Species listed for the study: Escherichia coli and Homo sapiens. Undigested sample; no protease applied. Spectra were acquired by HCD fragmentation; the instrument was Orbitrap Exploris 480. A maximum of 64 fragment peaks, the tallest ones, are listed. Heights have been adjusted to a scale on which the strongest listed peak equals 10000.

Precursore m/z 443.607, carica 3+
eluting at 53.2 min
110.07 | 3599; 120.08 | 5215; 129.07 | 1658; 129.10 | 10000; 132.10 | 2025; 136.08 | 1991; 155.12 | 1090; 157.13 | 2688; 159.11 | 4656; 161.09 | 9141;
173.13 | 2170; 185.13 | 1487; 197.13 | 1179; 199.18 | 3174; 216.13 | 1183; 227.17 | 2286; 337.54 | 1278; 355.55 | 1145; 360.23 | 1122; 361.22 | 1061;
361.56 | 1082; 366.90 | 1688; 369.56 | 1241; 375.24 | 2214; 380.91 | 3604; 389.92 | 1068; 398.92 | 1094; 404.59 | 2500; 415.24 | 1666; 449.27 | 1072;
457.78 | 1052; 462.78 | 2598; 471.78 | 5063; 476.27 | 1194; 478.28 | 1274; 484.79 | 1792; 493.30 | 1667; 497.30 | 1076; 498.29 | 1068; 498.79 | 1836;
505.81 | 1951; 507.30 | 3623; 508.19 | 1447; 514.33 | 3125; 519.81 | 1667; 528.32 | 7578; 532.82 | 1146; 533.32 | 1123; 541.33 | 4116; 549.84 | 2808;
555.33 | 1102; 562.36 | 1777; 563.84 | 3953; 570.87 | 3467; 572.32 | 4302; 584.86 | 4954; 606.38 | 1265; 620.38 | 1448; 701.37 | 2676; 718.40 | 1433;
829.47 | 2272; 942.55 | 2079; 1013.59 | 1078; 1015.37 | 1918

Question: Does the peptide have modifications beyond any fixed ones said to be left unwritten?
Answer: No reportable modification.

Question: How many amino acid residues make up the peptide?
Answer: 11 residues long.

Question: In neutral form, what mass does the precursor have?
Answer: The value is 1327.799 Da, the product of (m/z − 1.00728) and 3.

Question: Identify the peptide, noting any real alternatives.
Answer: KRTWEKLLLAA
Reliability: 0.99
Alternatives: n/a

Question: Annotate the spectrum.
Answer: y2+ at 161.09; b6++ at 415.24; b7-H2O++ at 462.78; b7++ at 471.78; b8-NH3++ at 519.81; b8++ at 528.32; b9++ at 584.86; b10++ at 620.38; b5+ at 701.37; b6+ at 829.47; b7+ at 942.55

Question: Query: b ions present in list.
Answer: b5, b6, b7, b8, b9 and b10.

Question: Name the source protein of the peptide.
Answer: Small ribosomal subunit protein uS2B (RPSA2, A0A8I5KQE6, Homo sapiens), residues 52 to 62; the same sequence is also encoded elsewhere (other genes: 1).

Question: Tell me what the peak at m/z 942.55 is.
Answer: Peak at m/z 942.55, assigned b7+: the first 7 residues (KRTWEKL), charge 1+.